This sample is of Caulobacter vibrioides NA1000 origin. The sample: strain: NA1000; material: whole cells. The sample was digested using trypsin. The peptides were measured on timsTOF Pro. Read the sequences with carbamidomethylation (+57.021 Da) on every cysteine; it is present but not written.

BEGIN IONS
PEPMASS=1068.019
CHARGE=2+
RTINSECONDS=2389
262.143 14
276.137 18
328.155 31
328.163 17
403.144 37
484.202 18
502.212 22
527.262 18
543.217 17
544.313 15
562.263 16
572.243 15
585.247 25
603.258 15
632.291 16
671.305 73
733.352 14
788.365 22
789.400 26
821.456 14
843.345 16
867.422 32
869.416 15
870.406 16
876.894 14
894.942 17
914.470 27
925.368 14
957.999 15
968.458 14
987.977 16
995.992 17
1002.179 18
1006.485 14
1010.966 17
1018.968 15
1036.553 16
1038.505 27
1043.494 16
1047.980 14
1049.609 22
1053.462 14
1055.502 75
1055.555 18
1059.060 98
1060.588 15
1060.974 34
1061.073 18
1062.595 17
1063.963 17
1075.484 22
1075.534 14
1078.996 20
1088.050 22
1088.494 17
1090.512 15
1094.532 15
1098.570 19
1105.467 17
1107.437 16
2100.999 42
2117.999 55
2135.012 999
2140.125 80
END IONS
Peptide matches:
1) TGDEVTGPINLGNPVEFTM(ox)K - 90%
Modified residues: oxidation on M19; Formula: C92H147N23O33S; Calculated monoisotopic mass: 2134.0252 Da; Explained intensity: 51%; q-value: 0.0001; Protein: dTDP-glucose 4,6-dehydratase (CCNA_01204, A0A0H3C7D3); Location: 230-249; Taxon: Caulobacter vibrioides; Observed mass: 2134.023 Da; Residues the ladder does not order: T1-E4, G7-I9, N10-N13, P14-V15, E16-K20
What each peak is: 2135.012 -> prec; 671.305 -> y5; 403.144 -> b4; 867.422 -> y7; 585.247 -> b6-H2O; 502.212 -> b5; 276.137 -> y2-H2O; 484.202 -> b5-H2O; 870.406 -> b9; 603.258 -> b6